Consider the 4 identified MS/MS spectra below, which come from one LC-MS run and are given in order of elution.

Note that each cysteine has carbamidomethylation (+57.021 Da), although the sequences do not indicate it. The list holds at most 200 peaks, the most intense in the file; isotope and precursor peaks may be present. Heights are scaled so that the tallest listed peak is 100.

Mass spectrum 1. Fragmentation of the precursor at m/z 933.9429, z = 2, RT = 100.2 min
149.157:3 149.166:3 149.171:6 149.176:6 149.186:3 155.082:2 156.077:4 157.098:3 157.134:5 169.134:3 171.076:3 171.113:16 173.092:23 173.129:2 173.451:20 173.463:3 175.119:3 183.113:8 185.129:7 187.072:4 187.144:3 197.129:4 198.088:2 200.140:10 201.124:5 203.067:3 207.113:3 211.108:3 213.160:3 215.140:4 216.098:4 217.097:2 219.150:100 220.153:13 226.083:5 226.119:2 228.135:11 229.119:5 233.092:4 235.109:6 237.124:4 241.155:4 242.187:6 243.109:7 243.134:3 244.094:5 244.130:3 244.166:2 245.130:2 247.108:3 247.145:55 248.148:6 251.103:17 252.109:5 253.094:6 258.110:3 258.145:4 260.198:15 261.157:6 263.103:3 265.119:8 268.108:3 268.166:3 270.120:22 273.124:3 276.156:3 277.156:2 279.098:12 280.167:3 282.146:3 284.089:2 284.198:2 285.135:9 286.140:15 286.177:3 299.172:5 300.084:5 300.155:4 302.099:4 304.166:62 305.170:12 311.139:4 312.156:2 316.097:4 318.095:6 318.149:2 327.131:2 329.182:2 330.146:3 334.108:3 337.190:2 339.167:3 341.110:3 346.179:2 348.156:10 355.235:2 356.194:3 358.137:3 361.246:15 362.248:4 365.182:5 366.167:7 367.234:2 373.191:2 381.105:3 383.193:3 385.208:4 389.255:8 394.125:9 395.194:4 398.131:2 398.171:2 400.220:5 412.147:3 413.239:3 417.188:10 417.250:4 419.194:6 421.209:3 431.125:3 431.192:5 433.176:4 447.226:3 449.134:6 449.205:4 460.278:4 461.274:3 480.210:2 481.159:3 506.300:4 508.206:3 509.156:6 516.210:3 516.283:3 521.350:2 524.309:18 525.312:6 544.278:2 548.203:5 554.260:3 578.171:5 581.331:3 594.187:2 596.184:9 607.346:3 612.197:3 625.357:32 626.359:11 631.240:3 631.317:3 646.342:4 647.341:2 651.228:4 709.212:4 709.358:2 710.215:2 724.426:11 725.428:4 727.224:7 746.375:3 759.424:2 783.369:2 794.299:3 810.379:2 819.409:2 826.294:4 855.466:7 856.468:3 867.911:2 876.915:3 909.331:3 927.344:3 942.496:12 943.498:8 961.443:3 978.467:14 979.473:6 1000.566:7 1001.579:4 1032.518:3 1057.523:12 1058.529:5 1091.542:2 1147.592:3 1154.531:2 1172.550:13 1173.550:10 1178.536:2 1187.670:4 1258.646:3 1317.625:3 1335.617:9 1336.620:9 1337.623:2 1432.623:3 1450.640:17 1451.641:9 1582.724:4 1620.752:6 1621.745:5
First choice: FVGIDYDDSMVTYTLK
Confidence: 99%
Intensity explained: 57% | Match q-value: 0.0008
Assignments:
y_2 260.198
y_3 361.246
y_4 524.309
y_5 625.357
y_6 724.426
y_7 855.466
y_8 942.496
y_9 1057.523
y_10 1172.550
y_11 1335.617
y_12 1450.640
y_14 1620.752
b_2 247.145
b_3 304.166
b_4 417.250
y_2-H2O 242.187
y_4-H2O 506.300
y_5-H2O 607.346
y_12-H2O 1432.623
a_2 219.150
a_4 389.255
internal VG 157.098
internal GI 171.113
internal VT-CO 173.129
internal VT-H2O 183.113
internal TL-CO 187.144
internal TL-H2O 197.129
internal VT 201.124
internal DS 203.067
internal TL 215.140
internal ID 229.119
internal TY-CO 237.124
internal TY-H2O 247.108
internal DY-CO 251.103
internal TY 265.119
internal DY 279.098
internal GID 286.140
internal DDS-H2O 300.084
internal DSM-H2O 316.097
internal DDS 318.095
internal SMV 318.149
internal DSM 334.108
internal TYT-H2O 348.156
internal TYT 366.167
internal VGID 385.208
internal DYD 394.125
internal SMVT 419.194
internal DSMV 433.176
internal DDSM 449.134
internal GIDY 449.205
internal YDDS 481.159
internal DYDD 509.156
a_2 13C 220.153
b_2 13C 248.148
internal DY-CO 13C 252.109
b_3 13C 305.170
y_3 13C 362.248
y_4 13C 525.312
y_5 13C 626.359
y_6 13C 725.428
y_7 13C 856.468
y_8 13C 943.498
y_9 13C 1058.529
y_10 13C 1173.550
y_11 13C 1336.620
y_11 13C2 1337.623
y_12 13C 1451.641
y_14 13C 1621.745

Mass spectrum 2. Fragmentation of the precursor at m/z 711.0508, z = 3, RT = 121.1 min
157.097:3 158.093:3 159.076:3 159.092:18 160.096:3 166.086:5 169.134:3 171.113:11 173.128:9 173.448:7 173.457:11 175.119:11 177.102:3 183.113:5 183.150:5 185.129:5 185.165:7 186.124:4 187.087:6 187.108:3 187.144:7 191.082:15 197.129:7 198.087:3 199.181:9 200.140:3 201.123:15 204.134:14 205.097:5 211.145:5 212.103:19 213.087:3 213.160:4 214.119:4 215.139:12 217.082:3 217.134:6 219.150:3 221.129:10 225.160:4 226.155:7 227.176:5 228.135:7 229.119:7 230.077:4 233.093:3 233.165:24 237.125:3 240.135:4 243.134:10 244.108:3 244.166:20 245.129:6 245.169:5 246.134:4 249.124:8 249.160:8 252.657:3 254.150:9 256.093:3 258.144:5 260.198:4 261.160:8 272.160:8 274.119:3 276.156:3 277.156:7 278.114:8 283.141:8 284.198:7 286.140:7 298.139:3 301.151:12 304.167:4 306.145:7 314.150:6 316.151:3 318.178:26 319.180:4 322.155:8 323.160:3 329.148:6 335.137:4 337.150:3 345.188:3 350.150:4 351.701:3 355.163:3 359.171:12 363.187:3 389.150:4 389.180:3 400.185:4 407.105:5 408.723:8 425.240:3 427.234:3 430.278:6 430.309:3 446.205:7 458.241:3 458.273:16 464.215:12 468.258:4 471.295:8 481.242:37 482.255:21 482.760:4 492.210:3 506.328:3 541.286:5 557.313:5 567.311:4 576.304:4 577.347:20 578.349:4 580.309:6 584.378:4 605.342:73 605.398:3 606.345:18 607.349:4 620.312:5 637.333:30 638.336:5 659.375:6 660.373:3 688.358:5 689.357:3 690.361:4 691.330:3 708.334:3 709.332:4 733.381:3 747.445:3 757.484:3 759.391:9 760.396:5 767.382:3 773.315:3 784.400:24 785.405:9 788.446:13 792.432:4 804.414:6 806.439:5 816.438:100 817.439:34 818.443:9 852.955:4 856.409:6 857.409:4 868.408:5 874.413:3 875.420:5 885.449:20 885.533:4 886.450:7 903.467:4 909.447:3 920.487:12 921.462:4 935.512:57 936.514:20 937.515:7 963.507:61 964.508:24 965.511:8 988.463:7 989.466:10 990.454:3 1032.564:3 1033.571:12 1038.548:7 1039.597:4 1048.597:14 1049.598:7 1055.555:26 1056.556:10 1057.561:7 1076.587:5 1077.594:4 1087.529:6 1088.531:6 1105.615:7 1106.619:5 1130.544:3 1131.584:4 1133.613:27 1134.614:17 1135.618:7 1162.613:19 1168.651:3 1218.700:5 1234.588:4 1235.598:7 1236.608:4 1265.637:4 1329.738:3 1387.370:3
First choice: RSTIFPNFIGLTFGVYNGK
Confidence: 99%
Intensity explained: 61% | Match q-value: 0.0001
Assignments:
y_2 204.134
y_3 318.178
y_4 481.242
y_5 580.309
y_6 637.333
y_7 784.400
y_8 885.449
y_10 1055.555
b_3 345.188
b_4 458.273
b_5 605.342
b_6(2+) 351.701
b_7 816.438
b_7(2+) 408.723
b_8 963.507
b_8(2+) 482.255
b_9 1076.587
b_10 1133.613
b_10(2+) 567.311
y_2-H2O 186.124
y_2-NH3 187.108
y_3-NH3 301.151
y_4-NH3 464.215
y_11-NH3(2+) 576.304
b_4-NH3(2+) 221.129
b_12-H2O 1329.738
a_4 430.278
a_5 577.347
a_7 788.446
a_8 935.512
a_9 1048.597
a_10 1105.615
internal GV 157.097
internal IG 171.113
internal FG-CO 177.102
internal TI-CO 187.144
internal TI-H2O 197.129
internal FG 205.097
internal PN 212.103
internal TI 215.139
internal FP-CO 217.134
internal IF-CO 233.165
internal FP 245.129
internal TF 249.124
internal GLT-H2O 254.150
internal IF 261.160
internal GLT 272.160
internal YN 278.114
internal IGL 284.198
internal FGV 304.167
internal TFG 306.145
internal YNG 335.137
internal FPN 359.171
y_3 13C 319.180
b_8(2+) 13C 482.760
a_5 13C 578.349
b_5 13C 606.345
b_5 13C2 607.349
y_6 13C 638.336
y_7 13C 785.405
b_7 13C 817.439
b_7 13C2 818.443
y_8 13C 886.450
a_8 13C 936.514
a_8 13C2 937.515
b_8 13C 964.508
b_8 13C2 965.511
a_9 13C 1049.598
y_10 13C 1056.556
y_10 13C2 1057.561
b_9 13C 1077.594
a_10 13C 1106.619
b_10 13C 1134.614
b_10 13C2 1135.618

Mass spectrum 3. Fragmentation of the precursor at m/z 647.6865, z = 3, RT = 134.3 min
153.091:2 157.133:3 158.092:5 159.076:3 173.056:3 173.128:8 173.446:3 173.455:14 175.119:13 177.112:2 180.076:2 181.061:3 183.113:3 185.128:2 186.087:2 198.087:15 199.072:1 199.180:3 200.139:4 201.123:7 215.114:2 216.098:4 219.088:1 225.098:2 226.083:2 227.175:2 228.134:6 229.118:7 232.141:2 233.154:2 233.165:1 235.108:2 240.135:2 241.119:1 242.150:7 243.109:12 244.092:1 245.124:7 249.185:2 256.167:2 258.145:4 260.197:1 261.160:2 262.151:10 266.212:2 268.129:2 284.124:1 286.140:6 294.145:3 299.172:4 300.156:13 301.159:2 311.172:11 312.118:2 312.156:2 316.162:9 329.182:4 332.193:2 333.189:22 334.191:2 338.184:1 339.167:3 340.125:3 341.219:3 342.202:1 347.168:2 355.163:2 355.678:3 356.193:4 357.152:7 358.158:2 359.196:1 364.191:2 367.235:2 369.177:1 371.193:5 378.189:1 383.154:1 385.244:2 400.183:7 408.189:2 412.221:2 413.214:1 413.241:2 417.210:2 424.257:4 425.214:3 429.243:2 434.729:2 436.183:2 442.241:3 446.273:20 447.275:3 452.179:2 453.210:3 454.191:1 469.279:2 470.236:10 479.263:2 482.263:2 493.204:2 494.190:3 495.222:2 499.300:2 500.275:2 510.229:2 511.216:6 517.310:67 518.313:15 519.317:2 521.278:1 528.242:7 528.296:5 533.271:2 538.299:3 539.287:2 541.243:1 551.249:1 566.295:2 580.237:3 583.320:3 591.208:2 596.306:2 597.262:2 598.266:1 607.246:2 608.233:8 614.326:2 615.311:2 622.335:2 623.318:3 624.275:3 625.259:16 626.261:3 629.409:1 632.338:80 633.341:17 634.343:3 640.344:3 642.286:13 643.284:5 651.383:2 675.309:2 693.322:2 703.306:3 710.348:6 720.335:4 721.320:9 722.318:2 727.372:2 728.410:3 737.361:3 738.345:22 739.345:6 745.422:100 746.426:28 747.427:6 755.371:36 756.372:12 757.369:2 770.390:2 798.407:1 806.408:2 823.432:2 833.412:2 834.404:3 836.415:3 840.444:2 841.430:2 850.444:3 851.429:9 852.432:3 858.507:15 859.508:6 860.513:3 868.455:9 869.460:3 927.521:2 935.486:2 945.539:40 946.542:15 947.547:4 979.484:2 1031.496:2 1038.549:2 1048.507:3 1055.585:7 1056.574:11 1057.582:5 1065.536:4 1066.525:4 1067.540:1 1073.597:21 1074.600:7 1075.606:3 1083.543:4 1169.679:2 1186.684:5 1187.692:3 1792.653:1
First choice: DGLNQNIIQSILDAIASR
Confidence: 99%
Intensity explained: 80% | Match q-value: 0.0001
Assignments:
y_1 175.119
y_2 262.151
y_3 333.189
y_4 446.273
y_5 517.310
y_6 632.338
y_7 745.422
y_8 858.507
y_9 945.539
y_10 1073.597
y_11 1186.684
b_2 173.056
b_3 286.140
b_4 400.183
b_5 528.242
b_6 642.286
b_7 755.371
b_8 868.455
b_10 1083.543
y_1-NH3 158.092
y_2-NH3 245.124
y_3-NH3 316.162
y_4-NH3 429.243
y_5-H2O 499.300
y_6-H2O 614.326
y_6-NH3 615.311
y_9-H2O 927.521
y_10-H2O 1055.585
y_10-NH3 1056.574
y_10-H2O(2+) 528.296
b_3-H2O 268.129
b_4-NH3 383.154
b_5-H2O 510.229
b_5-NH3 511.216
b_6-H2O 624.275
b_6-NH3 625.259
b_7-H2O 737.361
b_7-NH3 738.345
b_8-H2O 850.444
b_8-NH3 851.429
b_9-NH3 979.484
b_10-H2O 1065.536
b_10-NH3 1066.525
a_3 258.145
a_7 727.372
internal AI-CO 157.133
internal AS 159.076
internal SI-CO 173.128
internal SI-H2O 183.113
internal AI 185.128
internal QS-H2O 198.087
internal II-CO 199.180
internal LN-CO 200.139
internal SI 201.123
internal NQ-CO 215.114
internal QS 216.098
internal II 227.175
internal LN 228.134
internal LD 229.118
internal IQ 242.150
internal NQ 243.109
internal AIA 256.167
internal LDA 300.156
internal IQS-H2O 311.172
internal IQS 329.182
internal NII 341.219
internal ILD 342.202
internal LNQ 356.193
internal NQN 357.152
internal DAIA 371.193
internal GLNQ 413.214
internal ILDA 413.241
internal QNII 469.279
internal LNQN 470.236
internal LDA 13C 301.159
y_3 13C 334.191
internal NQN 13C 358.158
y_4 13C 447.275
y_5 13C 518.313
y_5 13C2 519.317
b_6-NH3 13C 626.261
y_6 13C 633.341
y_6 13C2 634.343
b_6 13C 643.284
b_7-NH3 13C 739.345
y_7 13C 746.426
y_7 13C2 747.427
b_7 13C 756.372
b_7 13C2 757.369
b_8-NH3 13C 852.432
y_8 13C 859.508
y_8 13C2 860.513
b_8 13C 869.460
y_9 13C 946.542
y_9 13C2 947.547
y_10-NH3 13C 1057.582
y_10 13C 1074.600
y_10 13C2 1075.606
y_11 13C 1187.692

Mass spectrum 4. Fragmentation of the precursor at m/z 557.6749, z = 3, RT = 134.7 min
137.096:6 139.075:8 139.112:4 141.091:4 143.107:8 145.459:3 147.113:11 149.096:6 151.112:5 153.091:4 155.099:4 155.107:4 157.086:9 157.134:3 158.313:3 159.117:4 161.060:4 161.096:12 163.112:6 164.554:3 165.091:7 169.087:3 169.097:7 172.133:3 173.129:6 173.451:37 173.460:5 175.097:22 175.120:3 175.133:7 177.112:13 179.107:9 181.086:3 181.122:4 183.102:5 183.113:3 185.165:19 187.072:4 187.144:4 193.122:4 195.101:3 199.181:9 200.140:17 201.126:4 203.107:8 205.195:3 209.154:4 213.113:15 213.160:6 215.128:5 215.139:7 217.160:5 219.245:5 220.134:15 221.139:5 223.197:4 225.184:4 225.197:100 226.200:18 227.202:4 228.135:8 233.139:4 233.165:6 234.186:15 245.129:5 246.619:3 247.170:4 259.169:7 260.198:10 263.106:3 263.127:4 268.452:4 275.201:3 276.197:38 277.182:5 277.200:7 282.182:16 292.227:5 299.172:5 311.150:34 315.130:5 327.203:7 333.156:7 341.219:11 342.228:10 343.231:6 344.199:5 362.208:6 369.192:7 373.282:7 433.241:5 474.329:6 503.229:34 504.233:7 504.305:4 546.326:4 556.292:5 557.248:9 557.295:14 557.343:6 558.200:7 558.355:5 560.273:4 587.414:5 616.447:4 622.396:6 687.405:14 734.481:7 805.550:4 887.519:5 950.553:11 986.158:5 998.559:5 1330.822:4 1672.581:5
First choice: NILPALVSEFITLLK
Confidence: 90%
Intensity explained: 11% | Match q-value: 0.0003
Assignments:
y_1 147.113
y_2 260.198
y_3 373.282
y_3(2+) 187.144
y_4 474.329
y_5 587.414
y_6 734.481
y_8 950.553
b_2 228.135
b_3 341.219
b_6 622.396
a_2 200.140

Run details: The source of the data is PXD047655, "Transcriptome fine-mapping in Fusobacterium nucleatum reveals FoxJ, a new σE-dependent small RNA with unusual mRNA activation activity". Sample organism: Fusobacterium nucleatum subsp. nucleatum ATCC 23726. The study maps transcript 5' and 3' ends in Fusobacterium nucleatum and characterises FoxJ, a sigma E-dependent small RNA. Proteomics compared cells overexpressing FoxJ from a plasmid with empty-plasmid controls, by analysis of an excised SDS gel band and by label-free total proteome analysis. The proteins underwent trypsin digestion. MS/MS on Orbitrap Fusion, fragmentation by HCD.